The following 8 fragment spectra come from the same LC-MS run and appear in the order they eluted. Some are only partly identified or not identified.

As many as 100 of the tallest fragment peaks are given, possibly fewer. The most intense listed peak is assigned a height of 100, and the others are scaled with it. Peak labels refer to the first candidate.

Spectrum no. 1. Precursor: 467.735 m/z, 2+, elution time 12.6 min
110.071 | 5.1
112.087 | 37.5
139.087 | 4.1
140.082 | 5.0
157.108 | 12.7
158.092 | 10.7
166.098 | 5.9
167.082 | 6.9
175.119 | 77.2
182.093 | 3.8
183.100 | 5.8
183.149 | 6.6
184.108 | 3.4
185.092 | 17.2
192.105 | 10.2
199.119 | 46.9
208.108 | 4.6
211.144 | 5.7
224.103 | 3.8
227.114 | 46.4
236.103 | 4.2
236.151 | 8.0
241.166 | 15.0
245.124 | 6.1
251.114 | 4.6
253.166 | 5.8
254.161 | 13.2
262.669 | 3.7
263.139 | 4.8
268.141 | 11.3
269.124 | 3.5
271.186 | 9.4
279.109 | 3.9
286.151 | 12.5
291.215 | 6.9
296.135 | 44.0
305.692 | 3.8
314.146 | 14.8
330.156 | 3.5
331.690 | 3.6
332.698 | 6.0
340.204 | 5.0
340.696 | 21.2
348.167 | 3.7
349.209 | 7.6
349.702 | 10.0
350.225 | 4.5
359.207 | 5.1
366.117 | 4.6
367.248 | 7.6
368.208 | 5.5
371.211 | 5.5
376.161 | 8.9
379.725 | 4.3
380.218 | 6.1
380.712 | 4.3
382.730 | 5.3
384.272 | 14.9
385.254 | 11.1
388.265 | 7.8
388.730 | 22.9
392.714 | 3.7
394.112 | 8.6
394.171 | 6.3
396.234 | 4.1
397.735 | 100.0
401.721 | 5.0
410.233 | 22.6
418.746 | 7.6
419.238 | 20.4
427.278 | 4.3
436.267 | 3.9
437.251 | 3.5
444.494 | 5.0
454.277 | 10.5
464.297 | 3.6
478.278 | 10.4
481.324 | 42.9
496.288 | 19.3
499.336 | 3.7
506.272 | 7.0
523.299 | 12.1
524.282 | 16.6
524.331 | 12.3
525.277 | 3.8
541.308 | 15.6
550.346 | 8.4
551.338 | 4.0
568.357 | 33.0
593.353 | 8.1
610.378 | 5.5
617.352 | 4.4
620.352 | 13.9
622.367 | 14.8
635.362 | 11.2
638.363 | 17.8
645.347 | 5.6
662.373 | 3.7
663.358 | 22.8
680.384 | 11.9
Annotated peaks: -
Best candidate: no reliable match
Observed mass: 933.455 Da

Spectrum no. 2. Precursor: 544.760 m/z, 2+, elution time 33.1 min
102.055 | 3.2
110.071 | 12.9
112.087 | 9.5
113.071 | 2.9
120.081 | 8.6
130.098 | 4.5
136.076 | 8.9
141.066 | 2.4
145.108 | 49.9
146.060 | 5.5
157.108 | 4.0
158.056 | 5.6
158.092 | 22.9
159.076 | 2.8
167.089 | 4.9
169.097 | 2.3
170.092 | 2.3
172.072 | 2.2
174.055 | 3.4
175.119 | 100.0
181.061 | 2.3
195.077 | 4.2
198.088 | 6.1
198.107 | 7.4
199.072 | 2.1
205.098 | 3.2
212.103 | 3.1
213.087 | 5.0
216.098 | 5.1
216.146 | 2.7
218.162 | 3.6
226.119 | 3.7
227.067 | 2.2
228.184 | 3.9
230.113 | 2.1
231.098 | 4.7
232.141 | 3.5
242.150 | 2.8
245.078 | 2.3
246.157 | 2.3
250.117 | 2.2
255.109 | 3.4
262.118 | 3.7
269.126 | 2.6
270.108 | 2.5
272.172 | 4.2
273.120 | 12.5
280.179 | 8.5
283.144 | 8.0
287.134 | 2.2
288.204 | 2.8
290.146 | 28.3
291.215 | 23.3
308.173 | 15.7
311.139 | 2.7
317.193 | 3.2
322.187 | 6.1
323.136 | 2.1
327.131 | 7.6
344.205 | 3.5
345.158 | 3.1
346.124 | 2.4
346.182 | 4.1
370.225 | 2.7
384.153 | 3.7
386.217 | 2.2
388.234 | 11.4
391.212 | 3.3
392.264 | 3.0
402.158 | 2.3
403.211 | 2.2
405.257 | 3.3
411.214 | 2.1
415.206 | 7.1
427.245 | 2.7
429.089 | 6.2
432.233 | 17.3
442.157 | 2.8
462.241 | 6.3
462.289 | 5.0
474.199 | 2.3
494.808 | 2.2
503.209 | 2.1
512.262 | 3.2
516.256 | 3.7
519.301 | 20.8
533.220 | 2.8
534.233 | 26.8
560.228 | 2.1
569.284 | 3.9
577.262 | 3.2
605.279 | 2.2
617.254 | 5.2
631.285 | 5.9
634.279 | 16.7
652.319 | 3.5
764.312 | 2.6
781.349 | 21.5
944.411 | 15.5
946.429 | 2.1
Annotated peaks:
* 175.119 = y1
* 290.146 = y2
* 577.262 = y5
* 634.279 = y6
* 781.349 = y7
* 308.173 = b1
* 512.262 = b3
* 569.284 = b4
* 157.108 = y1-18
* 158.092 = y1-17
* 273.120 = y2-17
* 402.158 = y3-17
* 503.209 = y4-17
* 560.228 = y5-17
* 617.254 = y6-17
* 652.319 = b5-18
* 280.179 = a1
* 427.245 = a2
* 198.088 = internal-GGT-18
* 216.098 = internal-GGT
* 262.118 = internal-FGG
* 346.124 = internal-TED
* 102.055 = E immonium
* 112.087 = R-17 immonium
* 120.081 = F immonium
* 136.076 = Y immonium
* 145.108 = whole tag
Best candidate: (itraq4)-YFGGTEDR, probability 0.95
PTMs: an iTRAQ 4-plex tag on the N-terminus
Explained intensity: 50%
Backbone bonds with an ion: 6 of 7
Species: Homo sapiens
Observed mass: 1087.505 Da
Order not fixed by the main ion series: T5-E6

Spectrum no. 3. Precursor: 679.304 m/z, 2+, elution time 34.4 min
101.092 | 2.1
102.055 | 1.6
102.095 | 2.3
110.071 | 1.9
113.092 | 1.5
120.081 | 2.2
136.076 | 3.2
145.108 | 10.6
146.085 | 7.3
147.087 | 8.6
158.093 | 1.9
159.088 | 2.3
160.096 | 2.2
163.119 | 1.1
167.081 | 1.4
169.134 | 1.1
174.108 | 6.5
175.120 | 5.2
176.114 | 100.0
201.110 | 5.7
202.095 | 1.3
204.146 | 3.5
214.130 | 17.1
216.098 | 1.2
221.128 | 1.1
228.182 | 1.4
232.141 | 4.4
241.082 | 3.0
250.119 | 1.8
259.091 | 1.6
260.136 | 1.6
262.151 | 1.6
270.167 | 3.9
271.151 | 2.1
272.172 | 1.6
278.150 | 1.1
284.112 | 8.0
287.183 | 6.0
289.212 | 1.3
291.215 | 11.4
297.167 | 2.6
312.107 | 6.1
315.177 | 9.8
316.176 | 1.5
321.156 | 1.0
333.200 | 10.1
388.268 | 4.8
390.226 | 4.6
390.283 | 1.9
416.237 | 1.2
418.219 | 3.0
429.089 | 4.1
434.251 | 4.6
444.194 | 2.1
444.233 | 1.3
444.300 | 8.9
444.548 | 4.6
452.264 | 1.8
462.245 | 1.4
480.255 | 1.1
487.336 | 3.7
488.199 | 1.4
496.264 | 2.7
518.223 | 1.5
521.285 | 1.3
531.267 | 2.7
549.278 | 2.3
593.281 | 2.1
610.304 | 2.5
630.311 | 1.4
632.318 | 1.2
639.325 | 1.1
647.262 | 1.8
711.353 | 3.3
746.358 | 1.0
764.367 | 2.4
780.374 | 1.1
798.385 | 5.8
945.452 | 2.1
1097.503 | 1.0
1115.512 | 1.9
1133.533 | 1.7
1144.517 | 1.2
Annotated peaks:
* 175.120 = y1
* 232.141 = y2
* 333.200 = y3
* 434.251 = y4
* 521.285 = y5
* 1115.512 = y10
* 444.194 = b4
* 158.093 = y1-17
* 214.130 = y2-18
* 315.177 = y3-18
* 316.176 = y3-17
* 416.237 = y4-18
* 798.385 = y7-17
* 452.264 = y9-98^2+
* 1097.503 = y10-18
* 549.278 = y10-18^2+
* 639.325 = b6-17
* 630.311 = p-98^2+
* 102.055 = E immonium
Best candidate: (ac)-AENSVLT(ph)STTGR, probability 0.60; or (ac)-AENS(ph)VLTSTTGR, probability 0.25
Same sequence; the site is what is uncertain.
Species: Homo sapiens
Observed mass: 1356.593 Da

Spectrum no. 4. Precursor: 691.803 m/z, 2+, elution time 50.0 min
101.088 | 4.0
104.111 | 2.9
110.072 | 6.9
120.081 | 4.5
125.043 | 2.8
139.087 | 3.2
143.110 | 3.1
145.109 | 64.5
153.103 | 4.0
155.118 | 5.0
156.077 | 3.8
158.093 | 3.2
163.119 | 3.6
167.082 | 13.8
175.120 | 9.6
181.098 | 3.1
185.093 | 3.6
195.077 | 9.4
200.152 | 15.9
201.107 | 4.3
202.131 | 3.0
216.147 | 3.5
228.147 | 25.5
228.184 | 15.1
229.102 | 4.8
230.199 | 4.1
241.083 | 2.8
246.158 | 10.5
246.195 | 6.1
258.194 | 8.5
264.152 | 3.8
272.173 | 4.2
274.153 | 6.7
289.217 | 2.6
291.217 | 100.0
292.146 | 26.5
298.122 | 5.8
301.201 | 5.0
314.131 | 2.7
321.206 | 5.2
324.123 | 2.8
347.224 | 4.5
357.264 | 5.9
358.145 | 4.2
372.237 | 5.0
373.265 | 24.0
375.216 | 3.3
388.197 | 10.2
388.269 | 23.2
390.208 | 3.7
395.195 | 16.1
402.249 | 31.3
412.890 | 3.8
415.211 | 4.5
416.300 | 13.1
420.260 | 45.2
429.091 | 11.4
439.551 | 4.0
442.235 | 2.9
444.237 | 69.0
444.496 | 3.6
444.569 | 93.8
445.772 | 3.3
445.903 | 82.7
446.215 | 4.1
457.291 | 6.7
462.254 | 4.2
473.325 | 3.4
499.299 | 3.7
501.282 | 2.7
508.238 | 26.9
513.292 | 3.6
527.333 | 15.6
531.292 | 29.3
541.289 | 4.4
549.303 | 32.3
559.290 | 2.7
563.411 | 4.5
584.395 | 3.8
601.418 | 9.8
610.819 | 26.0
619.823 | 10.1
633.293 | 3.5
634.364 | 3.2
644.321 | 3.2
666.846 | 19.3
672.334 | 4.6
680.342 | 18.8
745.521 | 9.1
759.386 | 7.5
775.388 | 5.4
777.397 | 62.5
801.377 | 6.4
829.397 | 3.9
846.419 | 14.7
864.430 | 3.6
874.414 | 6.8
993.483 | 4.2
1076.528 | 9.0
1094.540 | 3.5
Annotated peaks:
* 291.217 = y1
* 420.260 = y2
* 549.303 = y3
* 680.342 = y4
* 777.397 = y5
* 292.146 = b1
* 402.249 = y2-18
* 531.292 = y3-18
* 759.386 = y5-18
* 846.419 = y6-98
* 993.483 = y7-98
* 375.216 = b2-64
* 508.238 = b3-98
* 264.152 = a1
* 358.145 = internal-PME
* 120.081 = F immonium
* 145.109 = whole tag
Best candidate: (itraq4)-M(ox)FS(ph)PMEEK(itraq4), probability 0.98
PTMs: an iTRAQ 4-plex tag on the N-terminus, oxidation on M1, phosphorylation on S3 and an iTRAQ 4-plex tag on K8
Explained intensity: 38%
Backbone bonds with an ion: 6 of 7
Species: Homo sapiens
Observed mass: 1381.591 Da
Order not fixed by the main ion series: F2-S3

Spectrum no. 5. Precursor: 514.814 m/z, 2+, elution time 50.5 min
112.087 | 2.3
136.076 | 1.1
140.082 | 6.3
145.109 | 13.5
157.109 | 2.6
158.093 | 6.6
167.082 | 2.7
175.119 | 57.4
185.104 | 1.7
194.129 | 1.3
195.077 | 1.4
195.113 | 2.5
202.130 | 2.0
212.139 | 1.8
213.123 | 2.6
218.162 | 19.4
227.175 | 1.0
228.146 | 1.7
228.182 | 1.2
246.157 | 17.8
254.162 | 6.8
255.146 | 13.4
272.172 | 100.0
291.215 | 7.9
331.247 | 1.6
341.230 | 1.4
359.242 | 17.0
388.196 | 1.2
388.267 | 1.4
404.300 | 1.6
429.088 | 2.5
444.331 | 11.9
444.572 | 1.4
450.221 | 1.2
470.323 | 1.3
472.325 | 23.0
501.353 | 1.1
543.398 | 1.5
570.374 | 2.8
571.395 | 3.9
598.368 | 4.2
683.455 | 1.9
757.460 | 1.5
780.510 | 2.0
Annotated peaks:
* 175.119 = y1
* 272.172 = y2
* 246.157 = b1
* 359.242 = b2
* 472.325 = b3
* 571.395 = b4
* 757.460 = b6
* 157.109 = y1-18
* 158.093 = y1-17
* 254.162 = y2-18
* 255.146 = y2-17
* 341.230 = b2-18
* 218.162 = a1
* 331.247 = a2
* 444.331 = a3
* 543.398 = a4
* 227.175 = internal-LL
* 112.087 = R-17 immonium
* 145.109 = whole tag
Best candidate: (itraq4)-TLLVADPR, probability 0.90
PTMs: an iTRAQ 4-plex tag on the N-terminus
Explained intensity: 84%
Backbone bonds with an ion: 6 of 7
Species: Homo sapiens
Observed mass: 1027.613 Da
Order not fixed by the main ion series: A5-D6

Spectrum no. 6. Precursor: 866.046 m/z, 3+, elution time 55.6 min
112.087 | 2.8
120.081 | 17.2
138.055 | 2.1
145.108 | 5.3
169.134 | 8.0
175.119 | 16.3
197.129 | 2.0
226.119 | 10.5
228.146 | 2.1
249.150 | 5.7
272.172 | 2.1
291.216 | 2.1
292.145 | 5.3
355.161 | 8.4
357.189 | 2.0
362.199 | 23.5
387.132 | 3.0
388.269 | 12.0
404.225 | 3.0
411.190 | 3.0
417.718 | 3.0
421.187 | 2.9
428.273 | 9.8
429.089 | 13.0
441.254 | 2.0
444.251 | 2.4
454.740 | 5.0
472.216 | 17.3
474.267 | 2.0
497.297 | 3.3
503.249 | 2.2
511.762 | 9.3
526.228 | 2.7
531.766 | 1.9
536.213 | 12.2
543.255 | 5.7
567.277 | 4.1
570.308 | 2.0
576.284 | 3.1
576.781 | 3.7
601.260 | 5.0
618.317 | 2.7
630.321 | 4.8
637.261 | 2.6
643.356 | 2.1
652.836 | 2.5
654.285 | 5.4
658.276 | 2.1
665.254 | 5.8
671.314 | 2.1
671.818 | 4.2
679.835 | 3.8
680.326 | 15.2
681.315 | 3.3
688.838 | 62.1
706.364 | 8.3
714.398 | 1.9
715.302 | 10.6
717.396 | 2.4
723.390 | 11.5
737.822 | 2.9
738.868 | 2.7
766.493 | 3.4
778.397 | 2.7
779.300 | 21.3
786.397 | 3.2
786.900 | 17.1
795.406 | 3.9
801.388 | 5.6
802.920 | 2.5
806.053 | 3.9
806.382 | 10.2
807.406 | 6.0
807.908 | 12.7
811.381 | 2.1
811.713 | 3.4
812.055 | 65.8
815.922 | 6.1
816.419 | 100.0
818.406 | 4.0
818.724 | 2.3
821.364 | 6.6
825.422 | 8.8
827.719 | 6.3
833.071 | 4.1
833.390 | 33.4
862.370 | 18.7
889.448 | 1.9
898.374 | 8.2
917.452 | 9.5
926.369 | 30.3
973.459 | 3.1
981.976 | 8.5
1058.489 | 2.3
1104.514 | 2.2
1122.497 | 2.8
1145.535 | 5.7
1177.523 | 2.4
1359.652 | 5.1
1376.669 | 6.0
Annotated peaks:
* 175.119 = y1
* 428.273 = y3
* 821.364 = y6
* 411.190 = y6^2+
* 737.822 = y12^2+
* 292.145 = b1
* 421.187 = b2
* 536.213 = b3
* 665.254 = b4
* 779.300 = b6
* 926.369 = b7
* 1122.497 = b9
* 497.297 = y4-98
* 249.150 = y4-98^2+
* 723.390 = y6-98
* 362.199 = y6-98^2+
* 454.740 = y8-98^2+
* 511.762 = y9-98^2+
* 576.284 = y10-98^2+
* 1376.669 = y12-98
* 688.838 = y12-98^2+
* 786.900 = y14-98^2+
* 917.452 = y17-98^2+
* 981.976 = y18-98^2+
* 357.189 = b2-64
* 472.216 = b3-64
* 601.260 = b4-64
* 658.276 = b5-64
* 715.302 = b6-64
* 862.370 = b7-64
* 1058.489 = b9-64
* 637.261 = a4
* 898.374 = a7
* 833.390 = p-98^3+
* 355.161 = internal-PQE
* 441.254 = internal-FPVP
* 526.228 = internal-PQENG
* 654.285 = internal-PQENGQ
* 112.087 = R-17 immonium
* 120.081 = F immonium
* 145.108 = whole tag
* 576.781 = y10-98^2+ isotope
Best candidate: (itraq4)-M(ox)EDEGGFPVPQENGQPES(ph)PRR, probability 0.99
PTMs: an iTRAQ 4-plex tag on the N-terminus, oxidation on M1 and phosphorylation on S18
Explained intensity: 51%
Backbone bonds with an ion: 10 of 20
Species: Homo sapiens
Observed mass: 2595.116 Da
Order not fixed by the main ion series: P8-V9, P10-Q15, P16-S18, P19-R20

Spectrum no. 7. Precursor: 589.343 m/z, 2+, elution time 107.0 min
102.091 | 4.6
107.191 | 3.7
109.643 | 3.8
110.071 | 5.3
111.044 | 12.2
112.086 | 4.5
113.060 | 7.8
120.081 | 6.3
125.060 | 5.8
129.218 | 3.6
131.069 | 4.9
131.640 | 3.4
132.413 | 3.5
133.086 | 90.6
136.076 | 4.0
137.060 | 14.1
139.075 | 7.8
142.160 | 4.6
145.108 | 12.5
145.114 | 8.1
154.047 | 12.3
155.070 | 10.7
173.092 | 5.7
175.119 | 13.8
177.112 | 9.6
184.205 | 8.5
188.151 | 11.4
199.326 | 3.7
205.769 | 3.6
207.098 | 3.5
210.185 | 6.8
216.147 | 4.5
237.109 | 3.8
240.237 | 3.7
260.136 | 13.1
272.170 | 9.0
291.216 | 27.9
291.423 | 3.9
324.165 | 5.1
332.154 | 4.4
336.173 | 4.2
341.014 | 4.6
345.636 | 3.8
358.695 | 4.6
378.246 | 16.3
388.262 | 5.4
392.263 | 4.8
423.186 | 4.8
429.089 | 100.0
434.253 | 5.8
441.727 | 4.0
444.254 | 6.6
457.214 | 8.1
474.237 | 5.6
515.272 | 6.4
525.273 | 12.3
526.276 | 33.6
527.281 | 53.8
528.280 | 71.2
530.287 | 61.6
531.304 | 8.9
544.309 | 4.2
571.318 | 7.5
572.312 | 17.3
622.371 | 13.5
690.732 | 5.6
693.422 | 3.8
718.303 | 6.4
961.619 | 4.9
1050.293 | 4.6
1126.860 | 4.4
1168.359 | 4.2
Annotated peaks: -
Best candidate: no confident match
Observed mass: 1176.671 Da

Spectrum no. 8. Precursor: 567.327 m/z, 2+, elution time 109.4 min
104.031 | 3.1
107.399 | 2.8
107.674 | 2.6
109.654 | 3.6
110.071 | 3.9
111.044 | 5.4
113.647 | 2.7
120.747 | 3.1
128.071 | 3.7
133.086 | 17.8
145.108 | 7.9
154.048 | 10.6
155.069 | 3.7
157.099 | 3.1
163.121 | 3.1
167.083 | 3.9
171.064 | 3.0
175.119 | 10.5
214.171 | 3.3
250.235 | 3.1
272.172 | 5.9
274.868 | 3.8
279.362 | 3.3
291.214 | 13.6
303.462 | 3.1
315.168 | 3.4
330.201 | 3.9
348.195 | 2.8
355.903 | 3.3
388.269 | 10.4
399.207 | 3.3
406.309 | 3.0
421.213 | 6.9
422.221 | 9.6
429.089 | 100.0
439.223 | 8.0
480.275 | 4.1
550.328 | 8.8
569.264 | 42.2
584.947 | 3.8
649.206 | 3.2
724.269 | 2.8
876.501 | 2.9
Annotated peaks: -
Best candidate: no reliable match
Observed mass: 1132.639 Da

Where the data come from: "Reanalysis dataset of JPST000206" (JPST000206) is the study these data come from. The sample was obtained from Homo sapiens. Quantitative phosphoproteomics comparing a metastatic clone of the colorectal cancer cell line HCT116 with its non-metastatic parent clone. Experimental condition: strain: HCT116; material: cells; extract: IMAC phosphopeptide enrichment; itraq mix: metastatic clone (116, 117) and non-metastatic parent clone (114, 115). Proteolytic enzyme: trypsin. Source instrument: LTQ Orbitrap Velos.